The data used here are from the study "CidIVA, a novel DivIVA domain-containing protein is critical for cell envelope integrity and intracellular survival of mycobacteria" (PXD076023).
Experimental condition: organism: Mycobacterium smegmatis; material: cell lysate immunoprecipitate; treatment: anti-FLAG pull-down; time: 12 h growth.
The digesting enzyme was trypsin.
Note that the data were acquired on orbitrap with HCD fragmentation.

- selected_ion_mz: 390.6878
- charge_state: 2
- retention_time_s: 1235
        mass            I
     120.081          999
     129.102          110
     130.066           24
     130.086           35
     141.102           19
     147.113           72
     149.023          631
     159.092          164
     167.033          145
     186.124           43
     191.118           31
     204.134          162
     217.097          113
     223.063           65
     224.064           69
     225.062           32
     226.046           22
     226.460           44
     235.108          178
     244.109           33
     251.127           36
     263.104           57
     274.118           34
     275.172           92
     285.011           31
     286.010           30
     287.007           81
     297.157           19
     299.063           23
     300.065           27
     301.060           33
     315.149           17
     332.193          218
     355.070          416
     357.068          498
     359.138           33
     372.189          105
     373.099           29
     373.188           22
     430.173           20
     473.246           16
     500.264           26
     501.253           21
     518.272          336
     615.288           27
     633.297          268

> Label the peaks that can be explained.
147.113 y1 +K, 204.134 y2 +G, 275.172 y3 +A, 332.193 y4 +G, 518.272 y5 +W, 633.297 y6 +D, 263.104 b2 +FD, 129.102 y1-H2O, 130.086 y1-NH3, 186.124 y2-H2O, 501.253 y5-NH3, 251.127 y5-NH3²⁺, 615.288 y6-H2O, 235.108 a2, 244.109 int. WG, 359.138 int. DWG, 430.173 int. DWGA, 120.081 Imm-F, 159.092 Imm-W

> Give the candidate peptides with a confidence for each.
1. FDWGAGK 99%

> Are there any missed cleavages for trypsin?
No site was missed.

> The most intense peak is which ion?
What appears at m/z 120.081 is Imm-F, namely the immonium ion of phenylalanine.

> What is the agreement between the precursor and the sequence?
+1.0 ppm, based on a calculated m/z of 390.6874.

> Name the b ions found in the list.
b2.